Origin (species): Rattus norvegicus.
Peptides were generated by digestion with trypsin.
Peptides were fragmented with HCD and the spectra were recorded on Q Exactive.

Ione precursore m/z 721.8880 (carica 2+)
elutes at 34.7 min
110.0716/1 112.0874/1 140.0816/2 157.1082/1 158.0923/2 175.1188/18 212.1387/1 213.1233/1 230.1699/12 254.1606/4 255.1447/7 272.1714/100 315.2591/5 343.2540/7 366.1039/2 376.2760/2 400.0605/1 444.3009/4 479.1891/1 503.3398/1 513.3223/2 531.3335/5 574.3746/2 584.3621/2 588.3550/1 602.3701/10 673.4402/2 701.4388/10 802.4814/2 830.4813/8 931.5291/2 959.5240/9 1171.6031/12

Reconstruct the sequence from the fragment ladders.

Taking the precursor at m/z 721.8880 with its charge of 2+, we get a neutral mass of 1441.761 Da.

Series: b; read from: N-terminus; start: a proton (1.007):
b1 343.2540: +342.2467 = L/I with the terminal +229.16
b2 444.3009: +101.0469 = T
b3 531.3335: +87.0326 = S
b4 602.3701: +71.0366 = A
b5 701.4388: +99.0687 = V
b6 830.4813: +129.0425 = E
b7 959.5240: +129.0427 = E
b9 1171.6031: +212.0791 = a gap that may be D + P (this step gives no order)
Gap from the last b ion to MH+ - H2O: 253.16 = a gap that may be P + R (this step gives no order)

What the steps support is [TMT6plex]-LTSAVEE(212.0791 Da)(253.16 Da); they leave the rest open. Each L may be isoleucine.

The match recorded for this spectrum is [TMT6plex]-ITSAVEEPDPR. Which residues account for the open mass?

212.0791: PD, 212.080 by calculation
253.16: PR, 253.154 by calculation
Calculated mass 1441.762 Da; observed 1441.761 Da.

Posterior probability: 0.99
Peak identities:
- 112.0874: imm. R-NH3
- 157.1082: y1-H2O
- 158.0923: y1-NH3
- 175.1188: y1
- 230.1699: intact tag
- 254.1606: y2-H2O
- 255.1447: y2-NH3
- 272.1714: y2
- 315.2591: a1
- 343.2540: b1
- 444.3009: b2
- 503.3398: a3
- 513.3223: b3-H2O
- 531.3335: b3
- 574.3746: a4
- 584.3621: b4-H2O
- 602.3701: b4
- 673.4402: a5
- 701.4388: b5
- 802.4814: a6
- 830.4813: b6
- 931.5291: a7
- 959.5240: b7
- 1171.6031: b9